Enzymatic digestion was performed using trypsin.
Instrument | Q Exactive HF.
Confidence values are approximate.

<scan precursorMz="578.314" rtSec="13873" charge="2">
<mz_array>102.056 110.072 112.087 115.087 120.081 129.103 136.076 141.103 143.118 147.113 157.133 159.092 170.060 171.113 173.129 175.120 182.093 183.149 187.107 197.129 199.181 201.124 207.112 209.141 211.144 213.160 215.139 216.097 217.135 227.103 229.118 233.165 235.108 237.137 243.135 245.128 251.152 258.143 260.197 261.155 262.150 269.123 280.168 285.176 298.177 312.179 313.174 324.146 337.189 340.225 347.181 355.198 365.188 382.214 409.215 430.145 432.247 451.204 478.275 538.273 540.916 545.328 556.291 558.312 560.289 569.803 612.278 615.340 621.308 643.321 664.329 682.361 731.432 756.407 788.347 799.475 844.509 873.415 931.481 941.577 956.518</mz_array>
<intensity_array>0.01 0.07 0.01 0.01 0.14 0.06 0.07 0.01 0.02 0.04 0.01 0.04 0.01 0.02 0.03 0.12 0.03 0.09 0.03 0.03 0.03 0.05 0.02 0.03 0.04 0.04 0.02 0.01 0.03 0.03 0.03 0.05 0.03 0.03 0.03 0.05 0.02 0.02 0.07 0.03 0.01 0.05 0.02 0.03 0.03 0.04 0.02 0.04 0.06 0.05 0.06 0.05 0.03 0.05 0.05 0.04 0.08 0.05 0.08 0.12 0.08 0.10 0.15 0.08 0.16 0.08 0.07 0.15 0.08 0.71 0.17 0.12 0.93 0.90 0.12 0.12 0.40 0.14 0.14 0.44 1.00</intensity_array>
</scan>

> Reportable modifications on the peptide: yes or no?
No modification to report.

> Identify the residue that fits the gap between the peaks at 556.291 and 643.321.
The spacing of 87.030 matches serine (S), whose residue mass is 87.032.

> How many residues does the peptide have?
Residue count: 10.

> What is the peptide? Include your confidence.
QASILSFFSR [99%]

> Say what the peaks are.
112.09 imm(R-NH3), 120.08 imm(F), 173.13 int. SI-CO, 175.12 y1+, 182.09 b2-H2O+, 201.12 int. SI, 207.11 int. SF-CO, 235.11 int. SF, 245.13 y2-NH3+, 262.15 y2+, 269.12 b3-H2O+, 382.21 b4-H2O+, 409.22 y3+, 538.27 y4-H2O+, 556.29 y4+, 569.80 p-NH3++, 643.32 y5+, 756.41 y6+, 956.52 y8+

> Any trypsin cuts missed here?
None present.

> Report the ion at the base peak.
The peak at m/z 956.518 is assigned to y8+, which represents the last 8 residues (SILSFFSR), charge 1+.

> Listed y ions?
y1, y2, y3, y4, y5, y6 and y8.

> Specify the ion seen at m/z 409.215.
mz=409.215; ion=y3+; description=the last 3 residues (FSR), charge 1+